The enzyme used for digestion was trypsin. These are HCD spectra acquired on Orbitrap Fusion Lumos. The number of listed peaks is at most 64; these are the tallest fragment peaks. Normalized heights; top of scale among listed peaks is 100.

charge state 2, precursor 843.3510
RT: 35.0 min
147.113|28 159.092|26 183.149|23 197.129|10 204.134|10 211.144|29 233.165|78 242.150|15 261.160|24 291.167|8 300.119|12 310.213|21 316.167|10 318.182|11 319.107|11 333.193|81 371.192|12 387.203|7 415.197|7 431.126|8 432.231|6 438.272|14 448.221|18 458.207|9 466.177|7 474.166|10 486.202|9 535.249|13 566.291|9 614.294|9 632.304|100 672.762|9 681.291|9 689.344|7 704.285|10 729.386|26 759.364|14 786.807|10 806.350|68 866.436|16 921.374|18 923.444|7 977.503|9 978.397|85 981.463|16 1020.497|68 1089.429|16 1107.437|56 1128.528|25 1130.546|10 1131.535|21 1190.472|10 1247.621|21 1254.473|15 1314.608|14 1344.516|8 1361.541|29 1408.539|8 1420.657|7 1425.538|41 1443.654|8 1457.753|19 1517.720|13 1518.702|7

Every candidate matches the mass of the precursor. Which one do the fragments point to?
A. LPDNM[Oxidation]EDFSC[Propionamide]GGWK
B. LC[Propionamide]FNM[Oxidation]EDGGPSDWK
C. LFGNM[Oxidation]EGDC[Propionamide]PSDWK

LFGNM[Oxidation]EGDC[Propionamide]PSDWK, option C. In terms of matched b and y ions, the counts are 5 for A, 6 for B and 15 for C.

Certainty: 90%
Ion assignments: {"y1 +K": 147.113, "y2 +W": 333.193, "y3 +D": 448.221, "y4 +S": 535.249, "y5 +P": 632.304, "y6 +C[Propionamide]": 806.350, "y7 +D": 921.374, "y8 +G": 978.397, "y9 +E": 1107.437, "y10 +M[Oxidation]": 1254.473, "y12 +GN": 1425.538, "y13^2 +F": 786.807, "b2 +LF": 261.160, "b3 +G": 318.182, "b4 +N": 432.231, "y2-NH3": 316.167, "y5-H2O": 614.294, "y9-H2O": 1089.429, "y10-CH4SO": 1190.472, "y12-CH4SO": 1361.541, "b4-NH3": 415.197, "a2": 233.165, "internal PSD": 300.119, "internal GNM[Oxidation]": 319.107, "internal FGNM[Oxidation]": 466.177, "internal DC[Propionamide]PS": 474.166, "internal PSDW": 486.202, "imm W": 159.092}